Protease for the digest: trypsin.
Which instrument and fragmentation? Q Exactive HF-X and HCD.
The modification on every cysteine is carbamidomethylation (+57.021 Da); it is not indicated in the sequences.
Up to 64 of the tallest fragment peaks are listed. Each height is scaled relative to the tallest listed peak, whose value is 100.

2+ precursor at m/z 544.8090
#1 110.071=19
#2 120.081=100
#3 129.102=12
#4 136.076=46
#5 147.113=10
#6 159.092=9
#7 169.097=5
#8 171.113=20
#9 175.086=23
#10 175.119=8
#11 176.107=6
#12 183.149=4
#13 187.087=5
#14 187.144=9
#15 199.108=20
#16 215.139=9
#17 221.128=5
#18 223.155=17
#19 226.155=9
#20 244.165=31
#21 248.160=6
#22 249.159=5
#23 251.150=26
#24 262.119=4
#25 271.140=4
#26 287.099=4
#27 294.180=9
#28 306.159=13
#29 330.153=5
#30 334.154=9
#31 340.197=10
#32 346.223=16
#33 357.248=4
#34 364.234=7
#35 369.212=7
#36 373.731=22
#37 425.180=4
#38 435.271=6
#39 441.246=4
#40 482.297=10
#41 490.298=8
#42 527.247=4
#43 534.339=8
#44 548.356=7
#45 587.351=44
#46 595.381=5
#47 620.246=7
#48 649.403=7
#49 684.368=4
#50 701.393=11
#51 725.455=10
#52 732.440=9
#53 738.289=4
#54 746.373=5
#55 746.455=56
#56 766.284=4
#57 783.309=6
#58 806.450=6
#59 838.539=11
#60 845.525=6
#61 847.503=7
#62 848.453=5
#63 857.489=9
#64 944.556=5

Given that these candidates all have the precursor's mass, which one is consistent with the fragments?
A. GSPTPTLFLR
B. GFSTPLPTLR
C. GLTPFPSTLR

Choose A, GSPTPTLFLR.

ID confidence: very high, 99%
Assigned peaks: 120.081 is imm. F, 175.119 is y1+, 373.731 is y6++, 435.271 is y3+, 548.356 is y4+, 649.403 is y5+, 746.455 is y6+, 847.503 is y7+, 944.556 is y8+
Looks chimeric with: HLLPSLALPK/2 at m/z 544.85, with 147.113 is y1+, 244.165 is y2+, 251.150 is b2+, 357.248 is y3+, 364.234 is b3+, 725.455 is y7+, 732.440 is b7+, 838.539 is y8+, 845.525 is b8+